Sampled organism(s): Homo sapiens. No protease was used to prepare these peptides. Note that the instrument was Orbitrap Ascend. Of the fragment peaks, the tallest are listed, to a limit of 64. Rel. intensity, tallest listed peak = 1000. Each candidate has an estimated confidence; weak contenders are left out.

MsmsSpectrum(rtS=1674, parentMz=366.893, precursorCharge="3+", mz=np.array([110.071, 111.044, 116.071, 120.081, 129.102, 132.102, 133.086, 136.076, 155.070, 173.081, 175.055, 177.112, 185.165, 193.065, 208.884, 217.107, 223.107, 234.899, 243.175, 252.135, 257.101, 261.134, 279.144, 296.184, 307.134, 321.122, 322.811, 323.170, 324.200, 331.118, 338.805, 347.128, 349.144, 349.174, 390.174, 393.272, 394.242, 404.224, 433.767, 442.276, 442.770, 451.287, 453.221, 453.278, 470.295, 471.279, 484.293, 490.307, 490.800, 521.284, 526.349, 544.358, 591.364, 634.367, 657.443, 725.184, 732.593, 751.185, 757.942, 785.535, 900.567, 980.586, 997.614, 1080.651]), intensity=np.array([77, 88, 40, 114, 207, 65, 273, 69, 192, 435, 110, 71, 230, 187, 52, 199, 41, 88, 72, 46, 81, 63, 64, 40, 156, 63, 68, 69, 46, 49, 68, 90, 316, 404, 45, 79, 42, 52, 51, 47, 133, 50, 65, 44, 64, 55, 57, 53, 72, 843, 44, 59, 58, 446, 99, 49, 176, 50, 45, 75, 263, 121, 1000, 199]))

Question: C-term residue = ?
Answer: That is leucine or isoleucine (L/I).

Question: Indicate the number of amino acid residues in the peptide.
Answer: The peptide has 9 residues.

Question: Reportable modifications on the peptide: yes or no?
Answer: No modifications to list.

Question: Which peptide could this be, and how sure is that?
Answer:
1) TPDKLRQKL	very strong

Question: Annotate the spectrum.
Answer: y1 (132.102); y4 (544.358); y5 (657.443); y6 (785.535); y6^2 (393.272); y7 (900.567); y8 (997.614); b8^2 (484.293); y2-17 (243.175); y4-18 (526.349); y7-17^2 (442.276); y8-17 (980.586); y8-18^2 (490.307); y8-17^2 (490.800)

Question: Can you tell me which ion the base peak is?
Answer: The signal at m/z 997.614 corresponds to y8, namely the last 8 residues (PDKLRQKL), charge 1+.